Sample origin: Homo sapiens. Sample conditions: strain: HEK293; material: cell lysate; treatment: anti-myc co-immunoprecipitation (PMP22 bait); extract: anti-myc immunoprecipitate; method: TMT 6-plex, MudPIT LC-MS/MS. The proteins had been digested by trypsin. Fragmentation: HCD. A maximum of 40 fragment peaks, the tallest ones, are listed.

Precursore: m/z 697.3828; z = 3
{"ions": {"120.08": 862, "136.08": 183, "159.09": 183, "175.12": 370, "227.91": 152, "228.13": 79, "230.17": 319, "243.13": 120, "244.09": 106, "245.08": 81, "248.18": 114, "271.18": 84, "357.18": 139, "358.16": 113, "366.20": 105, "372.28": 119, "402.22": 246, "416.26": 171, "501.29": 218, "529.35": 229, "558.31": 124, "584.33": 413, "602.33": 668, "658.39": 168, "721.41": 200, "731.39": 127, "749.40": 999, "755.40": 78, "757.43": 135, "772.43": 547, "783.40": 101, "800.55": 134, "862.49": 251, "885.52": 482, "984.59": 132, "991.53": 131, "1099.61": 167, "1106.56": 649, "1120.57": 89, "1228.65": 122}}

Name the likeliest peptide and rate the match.
(tmt)-GDVTFLEDVLNEIQLR - 99%

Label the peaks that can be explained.
* 749.40 = b5
* 120.08 = Imm-F
* 602.33 = b4
* 1106.56 = b8
* 772.43 = y6
* 885.52 = y7
* 584.33 = b4-H2O
* 175.12 = y1
* 230.17 = whole tag
* 862.49 = b6
* 402.22 = b2
* 529.35 = y4
* 501.29 = b3
* 721.41 = a5
* 416.26 = y3
* 658.39 = y5
* 1099.61 = y9
* 357.18 = internal-LNE
* 984.59 = y8
* 991.53 = b7
* 731.39 = b5-H2O
* 1228.65 = y10
* 243.13 = internal-LE
* 358.16 = internal-LED
* 244.09 = internal-NE
* 271.18 = y2-NH3
* 245.08 = internal-ED
* 228.13 = internal-LN
* 755.40 = y6-NH3

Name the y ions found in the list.
y1, y3, y4, y5, y6, y7, y8, y9 and y10.